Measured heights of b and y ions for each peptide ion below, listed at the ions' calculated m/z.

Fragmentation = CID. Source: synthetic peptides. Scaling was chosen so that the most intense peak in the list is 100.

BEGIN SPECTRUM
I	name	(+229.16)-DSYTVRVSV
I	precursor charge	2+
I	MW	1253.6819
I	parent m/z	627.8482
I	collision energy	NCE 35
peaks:
(476.258 : 100) [b6(2+)]|(910.499 : 65) [y8]
(569.309 : 50) [b8(2+)]|(345.197 : 43) [b1]
(696.340 : 39) [b4]|(795.409 : 22) [b5]
(525.793 : 19) [b7(2+)]|(595.292 : 17) [b3]
(823.467 : 12) [y7]|(432.229 : 9) [b2]
(660.404 : 9) [y6]|(230.648 : 7) [y4(2+)]
(559.356 : 6) [y5]|(460.288 : 5) [y4]
(205.118 : 4) [y2]|(304.187 : 1) [y3]
(455.753 : 1) [y8(2+)]
END SPECTRUM

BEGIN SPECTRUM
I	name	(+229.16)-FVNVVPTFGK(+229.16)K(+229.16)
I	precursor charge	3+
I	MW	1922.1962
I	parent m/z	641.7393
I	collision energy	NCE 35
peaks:
(568.366 : 100) [y6(2+)]|(885.540 : 40) [b6]
(788.487 : 36) [b5]|(689.418 : 35) [b4]
(1135.724 : 32) [y6]|(617.900 : 25) [y7(2+)]
(774.471 : 24) [b10(2+)]|(590.350 : 21) [b3]
(724.456 : 21) [y9(2+)]|(377.239 : 12) [b1]
(476.307 : 12) [b2]|(469.315 : 10) [y4(2+)]
(790.555 : 10) [y3]|(376.276 : 7) [y1]
(667.434 : 7) [y8(2+)]|(395.781 : 4) [y3(2+)]
(937.624 : 4) [y4]|(986.587 : 3) [b7]
(1038.671 : 3) [y5]|(1234.792 : 3) [y7]
(367.270 : 2) [y2(2+)]|(519.839 : 1) [y5(2+)]
(733.534 : 1) [y2]
END SPECTRUM

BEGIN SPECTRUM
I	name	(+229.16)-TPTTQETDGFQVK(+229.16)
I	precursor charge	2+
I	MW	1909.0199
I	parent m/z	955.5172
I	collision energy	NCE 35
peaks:
(807.493 : 100) [y5]|(1103.542 : 75) [b8]
(1579.817 : 51) [y12]|(376.276 : 24) [y1]
(1023.567 : 21) [y7]|(331.218 : 16) [b1]
(887.467 : 15) [b6]|(922.520 : 14) [y6]
(1534.759 : 14) [b12]|(603.403 : 13) [y3]
(475.344 : 12) [y2]|(1152.610 : 11) [y8]
(1435.690 : 10) [b11]|(1307.632 : 8) [b10]
(758.425 : 7) [b5]|(1280.668 : 7) [y9]
(1381.716 : 7) [y10]|(630.366 : 5) [b4]
(750.471 : 5) [y4]|(988.515 : 5) [b7]
(529.318 : 4) [b3]|(1160.563 : 4) [b9]
(640.838 : 2) [y9(2+)]|(1482.764 : 2) [y11]
(428.271 : 1) [b2]
END SPECTRUM

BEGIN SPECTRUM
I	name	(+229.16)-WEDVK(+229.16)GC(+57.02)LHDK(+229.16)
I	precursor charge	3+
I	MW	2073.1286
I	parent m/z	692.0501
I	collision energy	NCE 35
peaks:
(660.319 : 100) [b3]|(849.937 : 71) [b10(2+)]
(958.498 : 68) [y6]|(707.916 : 67) [y8(2+)]
(376.276 : 42) [y1]|(628.362 : 26) [y3]
(667.352 : 17) [b7(2+)]|(658.381 : 14) [y7(2+)]
(545.292 : 12) [b2]|(723.894 : 12) [b8(2+)]
(765.429 : 12) [y9(2+)]|(792.424 : 11) [b9(2+)]
(491.303 : 9) [y2]|(829.950 : 9) [y10(2+)]
(587.337 : 8) [b6(2+)]|(558.826 : 7) [b5(2+)]
(416.250 : 5) [b1]|(741.446 : 4) [y4]
(759.387 : 4) [b4]|(314.684 : 2) [y3(2+)]
(901.476 : 2) [y5]
END SPECTRUM

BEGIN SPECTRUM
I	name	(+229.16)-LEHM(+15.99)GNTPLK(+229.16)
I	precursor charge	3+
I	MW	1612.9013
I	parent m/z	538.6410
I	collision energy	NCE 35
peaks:
(586.413 : 100) [y3]|(464.231 : 43) [b6(2+)]
(514.755 : 35) [b7(2+)]|(609.356 : 23) [b3]
(376.276 : 17) [y1]|(378.699 : 13) [b4(2+)]
(293.710 : 12) [y3(2+)]|(687.460 : 12) [y4]
(489.360 : 9) [y2]|(305.182 : 8) [b3(2+)]
(407.210 : 8) [b5(2+)]|(503.284 : 7) [y7(2+)]
(472.297 : 6) [b2]|(858.525 : 5) [y6]
(344.234 : 3) [y4(2+)]|(619.824 : 3) [b9(2+)]
(563.282 : 2) [b8(2+)]|(756.391 : 2) [b4]
(801.503 : 2) [y5]|(813.413 : 2) [b5]
(927.456 : 2) [b6]|(1028.503 : 2) [b7]
(343.254 : 1) [b1]|(571.813 : 1) [y8(2+)]
END SPECTRUM

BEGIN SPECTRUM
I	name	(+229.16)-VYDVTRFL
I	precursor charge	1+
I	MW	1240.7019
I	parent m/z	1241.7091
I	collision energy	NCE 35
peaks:
(635.388 : 100) [y5]|(607.329 : 53) [b3]
(963.546 : 49) [b6]|(1110.615 : 28) [b7]
(706.397 : 22) [b4]|(807.445 : 15) [b5]
(750.414 : 10) [y6]|(492.302 : 6) [b2]
(536.319 : 5) [y4]|(913.478 : 5) [y7]
(435.271 : 2) [y3]
END SPECTRUM

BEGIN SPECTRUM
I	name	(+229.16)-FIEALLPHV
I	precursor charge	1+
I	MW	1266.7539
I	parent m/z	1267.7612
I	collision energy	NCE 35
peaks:
(916.570 : 100) [b6]|(803.486 : 56) [b5]
(690.402 : 19) [b4]|(619.365 : 8) [b3]
(1150.682 : 7) [b8]|(490.323 : 2) [b2]
(891.530 : 2) [y8]|(778.446 : 1) [y7]
(1013.623 : 1) [b7]
END SPECTRUM

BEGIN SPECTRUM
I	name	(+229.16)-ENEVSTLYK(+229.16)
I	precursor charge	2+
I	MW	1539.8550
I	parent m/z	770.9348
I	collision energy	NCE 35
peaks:
(602.298 : 100) [b3]|(840.503 : 99) [y5]
(539.339 : 72) [y2]|(939.571 : 72) [y6]
(701.367 : 68) [b4]|(376.276 : 47) [y1]
(1182.657 : 47) [y8]|(1002.531 : 45) [b7]
(1165.594 : 44) [b8]|(753.471 : 42) [y4]
(652.423 : 34) [y3]|(359.213 : 26) [b1]
(889.446 : 26) [b6]|(788.399 : 21) [b5]
(473.256 : 19) [b2]|(1068.614 : 19) [y7]
(377.239 : 4) [y4(2+)]
END SPECTRUM

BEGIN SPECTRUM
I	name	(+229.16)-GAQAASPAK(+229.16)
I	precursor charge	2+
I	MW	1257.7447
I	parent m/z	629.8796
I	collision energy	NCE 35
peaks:
(544.366 : 100) [y3]|(557.324 : 86) [b4]
(715.394 : 61) [b6]|(376.276 : 51) [y1]
(486.287 : 44) [b3]|(702.435 : 43) [y5]
(773.472 : 27) [y6]|(901.530 : 20) [y7]
(447.313 : 18) [y2]|(358.229 : 15) [b2]
(287.192 : 13) [b1]|(883.484 : 13) [b8]
(972.568 : 5) [y8]|(812.446 : 1) [b7]
END SPECTRUM

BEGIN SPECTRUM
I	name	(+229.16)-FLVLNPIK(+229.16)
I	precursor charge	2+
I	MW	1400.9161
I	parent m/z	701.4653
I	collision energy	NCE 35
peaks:
(589.391 : 100) [b3]|(586.413 : 95) [y3]
(816.518 : 70) [b5]|(490.323 : 52) [b2]
(813.540 : 51) [y5]|(376.276 : 42) [y1]
(377.239 : 31) [b1]|(912.608 : 27) [y6]
(1026.655 : 22) [b7]|(1025.692 : 21) [y7]
(913.571 : 12) [b6]|(489.360 : 11) [y2]
(702.475 : 1) [b4]
END SPECTRUM

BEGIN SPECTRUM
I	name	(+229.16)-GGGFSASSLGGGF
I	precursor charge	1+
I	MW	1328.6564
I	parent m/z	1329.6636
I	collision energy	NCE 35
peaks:
(993.520 : 100) [b9]|(880.436 : 97) [b8]
(1050.542 : 87) [b10]|(1164.585 : 82) [b12]
(793.404 : 80) [b7]|(1107.563 : 71) [b11]
(706.372 : 68) [b6]|(635.335 : 52) [b5]
(548.303 : 33) [b4]|(401.235 : 5) [b3]
(929.436 : 3) [y10]|(537.267 : 2) [y6]
(1043.479 : 2) [y12]|(695.336 : 1) [y8]
END SPECTRUM